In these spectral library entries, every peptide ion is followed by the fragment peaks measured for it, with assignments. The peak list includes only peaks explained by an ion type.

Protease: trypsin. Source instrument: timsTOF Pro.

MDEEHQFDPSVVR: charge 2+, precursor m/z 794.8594
557.342 98 y5
642.217 16 b5
672.370 18 y6
770.281 26 b6
819.432 41 y7
947.501 31 y8
1032.380 36 b8
1084.557 51 y9
1457.667 30 y12
1588.712 999 precursor
Chance of being right: 99%

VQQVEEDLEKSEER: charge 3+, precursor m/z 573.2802
228.138 74 b2
356.196 111 b3
371.228 58 internal LEK
445.733 183 y7++
487.204 57 internal EEDL
503.244 134 y8++
520.236 322 y4
631.299 52 y5-NH3
632.295 441 y10++
632.794 494 y10++ iso1
648.335 291 y5
745.856 401 y12++
777.376 408 y6
809.895 83 y13++
890.458 255 y7
1005.475 132 y8
1134.533 342 y9
1362.652 707 y11
1472.683 999 y12-H2O
1600.739 621 y13-H2O
1618.756 562 y13
Chance of being right: 99%

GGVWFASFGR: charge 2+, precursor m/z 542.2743
362.179 32 y3-NH3
379.209 49 y3
400.199 47 b4
427.201 17 y7-NH3++
466.244 146 y4
519.269 67 y5-H2O
520.248 37 y5-NH3
537.278 715 y5
684.347 999 y6
870.423 329 y7
Chance of being right: 99%

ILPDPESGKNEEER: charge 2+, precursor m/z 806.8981
562.248 15 y4
645.286 19 y11++
645.789 27 y11++ iso1
684.803 10 y12-H2O++
861.407 10 y7
948.445 45 y8
1174.536 269 y10
1386.617 999 y12
1499.709 98 y13
1612.786 876 precursor
Chance of being right: 99%

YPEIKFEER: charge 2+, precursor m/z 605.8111
227.106 155 internal PE
261.127 80 b2
304.165 131 y2
340.189 111 internal PEI
372.152 34 b3-H2O
390.169 163 b3
411.233 52 y6++
433.202 169 y3
475.757 83 y7++
503.245 78 b4
524.276 581 y8++
580.275 379 y4
691.348 68 y5-NH3
708.370 559 y5
778.424 97 b6
821.452 363 y6
950.497 507 y7
1036.506 47 b8
1047.547 999 y8
1210.614 502 precursor
Chance of being right: 99%

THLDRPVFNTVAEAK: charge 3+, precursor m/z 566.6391
239.117 160 b2
329.185 113 y3-H2O
347.196 110 y3
352.200 58 b3
385.221 84 internal LDR
386.205 56 internal NTVA
418.232 167 y4
517.301 150 y5
616.346 89 y11++
618.350 121 y6
640.845 58 b11++
673.860 112 y12++
732.389 84 y7
791.454 156 a7
802.421 65 b7-NH3
803.423 66 b7-NH3 iso1
819.448 536 b7
879.467 89 y8
938.529 64 a8
966.516 54 b8
978.515 75 y9
1052.563 253 a9
1062.554 270 b9-H2O
1080.559 999 b9
1153.614 71 a10
1163.599 608 b10-H2O
1181.609 597 b10
1441.785 81 y13-H2O
1459.793 480 y13
1596.859 500 y14
Chance of being right: 99%